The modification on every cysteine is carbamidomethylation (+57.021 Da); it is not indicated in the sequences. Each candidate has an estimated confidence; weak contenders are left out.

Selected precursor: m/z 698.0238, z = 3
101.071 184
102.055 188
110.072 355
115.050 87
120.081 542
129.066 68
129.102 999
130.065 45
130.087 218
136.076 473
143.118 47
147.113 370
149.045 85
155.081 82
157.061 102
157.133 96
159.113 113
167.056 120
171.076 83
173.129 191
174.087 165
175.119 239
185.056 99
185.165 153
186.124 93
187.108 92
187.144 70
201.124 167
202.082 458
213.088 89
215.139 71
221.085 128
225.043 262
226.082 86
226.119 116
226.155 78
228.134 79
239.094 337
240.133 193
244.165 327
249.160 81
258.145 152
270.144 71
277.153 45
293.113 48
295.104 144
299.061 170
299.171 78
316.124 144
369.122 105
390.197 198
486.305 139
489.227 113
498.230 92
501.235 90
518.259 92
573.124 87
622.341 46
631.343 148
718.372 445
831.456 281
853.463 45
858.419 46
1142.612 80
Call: NSNVETLKM(+15.99)EVISLQNEK (very likely, 90%)
Modified residues: oxidation on M9 | Monoisotopic mass: 2091.0518 Da | Mass error: -1.1 ppm | Explained intensity: 40% | Neutral mass: 2091.050 Da | Order taken from the database: N1-S2, V4-V11, N16-E17
Assignments: 147.113 = y1+ +K, 390.197 = y3+ +NE, 518.259 = y4+ +Q, 631.343 = y5+ +L, 718.372 = y6+ +S, 831.456 = y7+ +I, 202.082 = b2+ +NS, 316.124 = b3+ +N, 129.102 = y1-H2O+, 130.087 = y1-NH3+, 258.145 = y2-H2O+, 501.235 = y4-NH3+, 1142.612 = y10-CH4SO+, 185.056 = b2-NH3+, 174.087 = a2+, 101.071 = imm(Q), 102.055 = imm(E)

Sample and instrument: The specimen is from Homo sapiens. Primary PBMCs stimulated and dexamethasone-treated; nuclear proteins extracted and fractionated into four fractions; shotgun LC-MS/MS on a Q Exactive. Sample conditions: material: peripheral blood mononuclear cells; treatment: inflammatory stimulation plus dexamethasone; extract: nuclear proteins; method: Q Exactive LC-MS/MS. Digestion enzyme: trypsin. The fragmentation method was HCD.